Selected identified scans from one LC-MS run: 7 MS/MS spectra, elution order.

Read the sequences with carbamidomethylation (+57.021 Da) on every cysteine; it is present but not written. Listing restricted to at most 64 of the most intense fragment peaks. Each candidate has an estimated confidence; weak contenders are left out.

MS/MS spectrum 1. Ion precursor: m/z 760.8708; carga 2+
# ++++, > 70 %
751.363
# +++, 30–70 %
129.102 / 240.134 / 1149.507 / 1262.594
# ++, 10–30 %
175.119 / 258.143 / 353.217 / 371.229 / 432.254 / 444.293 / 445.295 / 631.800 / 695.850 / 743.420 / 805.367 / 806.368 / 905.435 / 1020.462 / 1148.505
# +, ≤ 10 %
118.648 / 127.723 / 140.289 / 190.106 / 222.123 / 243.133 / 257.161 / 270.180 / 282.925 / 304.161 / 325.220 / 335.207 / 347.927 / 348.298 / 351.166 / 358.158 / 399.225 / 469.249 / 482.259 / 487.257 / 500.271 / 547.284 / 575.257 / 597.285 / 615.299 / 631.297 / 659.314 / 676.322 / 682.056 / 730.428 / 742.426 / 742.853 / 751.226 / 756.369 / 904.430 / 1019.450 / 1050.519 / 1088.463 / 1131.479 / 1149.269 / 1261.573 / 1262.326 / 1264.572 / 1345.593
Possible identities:
* EKIEDVEEDKER selected as M+2: 99%
PTMs: none; Cleavages seen: 10 of 11; Precursor neutral mass: 1519.727 Da (M+2 peak)
Labelled peaks: 175.119 y1, 240.134 b2-H2O, 243.133 int(IE), 258.143 b2, 304.161 y2, 353.217 b3-H2O, 358.158 int(IED), 371.229 b3, 432.254 y3, 482.259 b4-H2O, 500.271 b4, 547.284 y4, 597.285 b5-H2O, 615.299 b5, 631.297 y10(2+), 631.800 y10(2+) M+1, 676.322 y5, 751.363 prec-NH3(2+), 805.367 y6, 806.368 y6 M+1, 904.430 y7, 905.435 y7 M+1, 1019.450 y8, 1020.462 y8 M+1, 1131.479 y9-NH3, 1148.505 y9, 1149.507 y9 M+1, 1261.573 y10

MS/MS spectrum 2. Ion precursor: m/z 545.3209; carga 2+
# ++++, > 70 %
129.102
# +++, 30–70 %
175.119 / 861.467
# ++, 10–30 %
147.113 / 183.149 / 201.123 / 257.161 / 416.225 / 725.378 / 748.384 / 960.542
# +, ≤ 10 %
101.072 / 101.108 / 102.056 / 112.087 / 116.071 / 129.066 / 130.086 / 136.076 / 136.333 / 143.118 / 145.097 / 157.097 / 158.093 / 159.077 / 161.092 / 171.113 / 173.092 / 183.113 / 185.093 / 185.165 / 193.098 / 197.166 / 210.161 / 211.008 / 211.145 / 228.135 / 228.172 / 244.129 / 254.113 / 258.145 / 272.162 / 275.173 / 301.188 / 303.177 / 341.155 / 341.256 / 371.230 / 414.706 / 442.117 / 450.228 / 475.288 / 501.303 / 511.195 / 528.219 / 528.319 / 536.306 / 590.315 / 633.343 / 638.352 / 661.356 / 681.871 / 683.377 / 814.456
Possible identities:
* KVISADSIQK selected as M+1: 99%
PTMs: none; Cleavages seen: 8 of 9; Organism: Marchantia polymorpha; Precursor neutral mass: 1088.627 Da (M+1 peak)
Labelled peaks: 101.072 Q immonium, 101.108 a1, 129.102 y1-H2O, 130.086 y1-NH3, 147.113 y1, 210.161 b2-H2O, 211.145 b2-NH3, 228.172 b2, 257.161 y2-H2O, 258.145 y2-NH3, 272.162 int(ISA), 275.173 y2, 341.256 b3, 371.230 y3-NH3, 475.288 y4, 536.306 prec-NH3(2+), 590.315 y5, 661.356 y6, 683.377 b7-H2O, 748.384 y7, 814.456 b8, 861.467 y8, 960.542 y9

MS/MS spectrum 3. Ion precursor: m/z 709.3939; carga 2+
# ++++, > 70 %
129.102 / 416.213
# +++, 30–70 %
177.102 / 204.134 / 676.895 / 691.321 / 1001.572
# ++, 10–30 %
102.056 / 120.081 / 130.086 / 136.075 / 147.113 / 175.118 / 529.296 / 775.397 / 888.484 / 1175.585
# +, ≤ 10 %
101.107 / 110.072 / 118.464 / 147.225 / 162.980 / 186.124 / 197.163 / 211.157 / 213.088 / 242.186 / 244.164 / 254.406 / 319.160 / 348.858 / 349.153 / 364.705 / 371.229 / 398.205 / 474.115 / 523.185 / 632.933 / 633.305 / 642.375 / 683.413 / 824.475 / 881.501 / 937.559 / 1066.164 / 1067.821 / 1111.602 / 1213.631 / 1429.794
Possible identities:
* KIETGM[Oxidation]VILPDGK selected as M+1: 99%
PTMs: oxidation on M6; Cleavages seen: 9 of 12; Organism: Marchantia polymorpha; Precursor neutral mass: 1416.773 Da (M+1 peak)
Labelled peaks: 101.107 a1, 102.056 E immonium, 129.102 y1-H2O, 130.086 y1-NH3, 147.113 y1, 186.124 y2-H2O, 204.134 y2, 213.088 int(PD), 242.186 b2, 319.160 y3, 371.229 b3, 398.205 y4-H2O, 416.213 y4, 529.296 b5, 642.375 y6, 676.895 prec-CH4SO(2+), 775.397 b7, 881.501 y9-CH4SO, 888.484 b8, 1001.572 b9, 1111.602 y11-CH4SO, 1175.585 y11

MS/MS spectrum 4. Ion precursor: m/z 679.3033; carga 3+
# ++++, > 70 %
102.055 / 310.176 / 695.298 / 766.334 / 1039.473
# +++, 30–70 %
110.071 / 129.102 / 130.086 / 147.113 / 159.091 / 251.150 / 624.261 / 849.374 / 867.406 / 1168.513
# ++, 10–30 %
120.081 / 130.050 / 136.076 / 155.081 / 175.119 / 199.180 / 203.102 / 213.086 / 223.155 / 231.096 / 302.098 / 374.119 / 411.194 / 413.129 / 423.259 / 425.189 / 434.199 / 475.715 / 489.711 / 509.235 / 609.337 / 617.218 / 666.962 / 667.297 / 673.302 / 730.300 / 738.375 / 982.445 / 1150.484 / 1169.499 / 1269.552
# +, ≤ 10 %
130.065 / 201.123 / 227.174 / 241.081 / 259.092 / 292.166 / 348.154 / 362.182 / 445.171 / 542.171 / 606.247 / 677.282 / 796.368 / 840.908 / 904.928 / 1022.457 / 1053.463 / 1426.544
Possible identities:
* HLEEDAATEGDEEWIYK selected as M+1: 99%
PTMs: none; Cleavages seen: 13 of 16; Organism: Marchantia polymorpha; Precursor neutral mass: 2034.888 Da (M+1 peak)
Labelled peaks: 102.055 E immonium, 110.071 H immonium, 129.102 y1-H2O, 130.086 y1-NH3, 136.076 Y immonium, 147.113 y1, 159.091 W immonium, 203.102 int(TE-CO), 213.086 int(TE-H2O), 223.155 a2, 231.096 int(TE), 241.081 int(EE-H2O), 251.150 b2, 259.092 int(EE), 292.166 y2-H2O, 302.098 int(EGD), 310.176 y2, 348.154 b6(2+), 362.182 b3-H2O, 374.119 int(EED), 423.259 y3, 425.189 b8-H2O(2+), 434.199 b8(2+), 445.171 int(EEW), 489.711 b9-H2O(2+), 509.235 b4, 606.247 b5-H2O, 609.337 y4, 624.261 b5, 677.282 b6-H2O, 695.298 b6, 738.375 y5, 766.334 b7, 849.374 b8-H2O, 982.445 y7, 1039.473 y8, 1168.513 y9, 1269.552 y10, 1426.544 b13

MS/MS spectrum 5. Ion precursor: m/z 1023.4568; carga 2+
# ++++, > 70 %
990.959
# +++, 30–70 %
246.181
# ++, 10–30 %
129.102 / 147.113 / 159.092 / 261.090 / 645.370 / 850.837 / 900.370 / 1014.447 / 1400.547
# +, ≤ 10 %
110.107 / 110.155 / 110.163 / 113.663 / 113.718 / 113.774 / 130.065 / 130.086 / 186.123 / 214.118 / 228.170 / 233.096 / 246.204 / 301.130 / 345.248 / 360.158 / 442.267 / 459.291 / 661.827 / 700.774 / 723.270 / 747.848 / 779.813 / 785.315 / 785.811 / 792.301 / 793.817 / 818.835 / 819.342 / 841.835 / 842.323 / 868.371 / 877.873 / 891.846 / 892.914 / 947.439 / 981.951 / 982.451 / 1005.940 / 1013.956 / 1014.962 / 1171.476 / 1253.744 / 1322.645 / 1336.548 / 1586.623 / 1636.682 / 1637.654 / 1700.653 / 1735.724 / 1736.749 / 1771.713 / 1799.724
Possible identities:
* MEVTM[Oxidation]DRYENDWNVVK selected as M+1: 99%
PTMs: oxidation on M5; Cleavages seen: 9 of 15; Precursor neutral mass: 2044.899 Da (M+1 peak)
Labelled peaks: 129.102 y1-H2O, 130.086 y1-NH3, 147.113 y1, 159.092 W immonium, 186.123 int(NV-CO), 214.118 int(NV), 228.170 y2-H2O, 233.096 a2, 246.181 y2, 261.090 b2, 301.130 int(WN), 345.248 y3, 360.158 b3, 442.267 y4-NH3, 459.291 y4, 645.370 y5, 661.827 y10(2+), 700.774 b11(2+), 723.270 b6, 793.817 b12(2+), 841.835 b13-H2O(2+), 842.323 b13-NH3(2+), 850.837 b13(2+), 892.914 y14(2+), 900.370 b14(2+), 990.959 prec-CH4SO(2+), 1013.956 prec-H2O(2+), 1014.447 prec-NH3(2+), 1171.476 b9, 1322.645 y10, 1336.548 b11-CH4SO, 1400.547 b11, 1586.623 b12, 1700.653 b13, 1735.724 b14-CH4SO, 1799.724 b14

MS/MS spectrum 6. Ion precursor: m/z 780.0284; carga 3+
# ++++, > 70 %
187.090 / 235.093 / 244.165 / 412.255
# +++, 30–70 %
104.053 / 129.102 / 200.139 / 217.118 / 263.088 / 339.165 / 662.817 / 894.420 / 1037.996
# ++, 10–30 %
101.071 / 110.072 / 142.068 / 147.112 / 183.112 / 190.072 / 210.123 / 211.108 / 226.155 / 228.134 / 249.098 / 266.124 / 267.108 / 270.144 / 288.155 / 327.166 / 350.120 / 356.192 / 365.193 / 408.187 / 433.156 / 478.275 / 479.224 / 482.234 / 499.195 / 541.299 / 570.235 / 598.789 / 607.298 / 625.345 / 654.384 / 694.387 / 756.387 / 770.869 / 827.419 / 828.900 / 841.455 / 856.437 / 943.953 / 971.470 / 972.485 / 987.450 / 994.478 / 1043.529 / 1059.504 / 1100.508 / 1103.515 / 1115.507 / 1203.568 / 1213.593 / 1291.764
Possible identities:
* MMSTVMADEKLEDSDIEPAPK selected as M+1: 99%
PTMs: none; Cleavages seen: 15 of 20; Precursor neutral mass: 2337.063 Da (M+1 peak)
Labelled peaks: 104.053 M immonium, 129.102 y1-H2O, 147.112 y1, 226.155 y2-H2O, 235.093 a2, 244.165 y2, 263.088 b2, 270.144 int(STV-H2O), 288.155 int(STV), 350.120 b3, 412.255 y4, 433.156 b4-H2O, 541.299 y5, 598.789 y11-NH3(2+), 607.298 y11(2+), 654.384 y6, 828.900 y15(2+), 856.437 y8, 894.420 y16(2+), 943.953 y17(2+), 971.470 y9, 994.478 y18(2+), 1037.996 y19(2+), 1100.508 y10, 1103.515 y20(2+), 1213.593 y11

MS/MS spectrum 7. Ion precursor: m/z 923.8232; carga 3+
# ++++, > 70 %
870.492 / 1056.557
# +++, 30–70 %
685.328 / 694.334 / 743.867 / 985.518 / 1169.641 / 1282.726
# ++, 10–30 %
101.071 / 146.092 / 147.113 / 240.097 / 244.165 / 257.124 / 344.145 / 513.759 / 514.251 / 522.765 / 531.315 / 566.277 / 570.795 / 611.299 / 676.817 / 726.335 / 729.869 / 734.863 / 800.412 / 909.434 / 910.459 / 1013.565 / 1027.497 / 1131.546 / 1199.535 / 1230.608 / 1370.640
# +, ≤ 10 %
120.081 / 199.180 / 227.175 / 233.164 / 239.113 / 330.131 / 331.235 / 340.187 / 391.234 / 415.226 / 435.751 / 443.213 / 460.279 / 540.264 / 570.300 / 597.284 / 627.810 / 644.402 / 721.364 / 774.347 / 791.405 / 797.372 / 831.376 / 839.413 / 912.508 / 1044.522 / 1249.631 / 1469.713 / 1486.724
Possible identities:
* QQPVHSNGPVLDDVILADPEIAEAIK selected as M+1: 99%
PTMs: none; Cleavages seen: 14 of 25; Organism: Marchantia polymorpha; Precursor neutral mass: 2768.448 Da (M+1 peak)
Labelled peaks: 101.071 a1, 147.113 y1, 199.180 int(IL-CO), 227.175 int(IL), 239.113 b2-H2O, 240.097 b2-NH3, 257.124 b2, 330.131 int(DDV), 331.235 y3, 340.187 int(PEI), 344.145 int(LDD), 435.751 y8(2+), 443.213 int(VLDD), 460.279 y4, 513.759 b10-H2O(2+), 514.251 b10-NH3(2+), 522.765 b10(2+), 531.315 y5, 540.264 int(PVLDD), 570.300 b11-H2O(2+), 570.795 b11-NH3(2+), 611.299 int(PEIAEA), 627.810 b12-H2O(2+), 644.402 y6, 685.328 b13-H2O(2+), 694.334 b13(2+), 734.863 b14-H2O(2+), 743.867 b14(2+), 774.347 b7-NH3, 791.405 b15-H2O(2+), 800.412 b15(2+), 831.376 b8-NH3, 870.492 y8, 912.508 y17(2+), 985.518 y9, 1027.497 b10-NH3, 1044.522 b10, 1056.557 y10, 1169.641 y11, 1282.726 y12, 1370.640 b13-NH3, 1469.713 b14-NH3, 1486.724 b14

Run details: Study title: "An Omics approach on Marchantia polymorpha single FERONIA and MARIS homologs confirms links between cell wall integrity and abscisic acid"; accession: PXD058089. The biological material was derived from Marchantia polymorpha. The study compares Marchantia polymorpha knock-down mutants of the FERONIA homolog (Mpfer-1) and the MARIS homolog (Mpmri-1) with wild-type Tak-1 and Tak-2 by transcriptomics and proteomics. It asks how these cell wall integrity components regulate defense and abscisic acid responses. Recorded for this sample: run type: fraction series; material: thallus with rhizoids; pooled conditions: Tak-1, Tak-2, Mpfer-1, Mpmri-1; extract: strong cation exchange fractionation; fraction: SCX fraction 7. Digested with trypsin. These are HCD spectra acquired on Q Exactive Plus.